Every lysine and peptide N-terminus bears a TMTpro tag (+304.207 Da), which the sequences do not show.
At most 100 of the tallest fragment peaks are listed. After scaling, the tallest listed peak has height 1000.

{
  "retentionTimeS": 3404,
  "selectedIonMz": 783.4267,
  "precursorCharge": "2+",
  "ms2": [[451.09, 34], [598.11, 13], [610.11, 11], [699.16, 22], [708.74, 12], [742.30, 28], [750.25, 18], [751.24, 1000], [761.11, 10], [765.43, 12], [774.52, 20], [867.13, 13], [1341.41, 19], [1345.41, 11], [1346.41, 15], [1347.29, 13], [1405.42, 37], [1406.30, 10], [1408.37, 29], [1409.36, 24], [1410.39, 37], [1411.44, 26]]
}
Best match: SAM(+15.99)QETFK [0.70]
Precursor neutral mass: 1564.839 Da
Identified fragments: 451.09 is y1, 598.11 is y2, 610.11 is b3, 699.16 is y3

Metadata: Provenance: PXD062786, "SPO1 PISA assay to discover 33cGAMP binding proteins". Source organism: Bacillus phage SPO1. Experimental condition: material: phage-infected cell lysate; extract: soluble protein after heat treatment (PISA); multiplexed conditions: buffer control, 3′3′-cGAMP 200 µM, 3′3′-cGG 200 µM; heat gradient 48–58 °C. Digestion of the proteins employed trypsin. MS instrument: Orbitrap Eclipse | fragmentation: CID. Fragment m/z values are accurate only to about 0.5.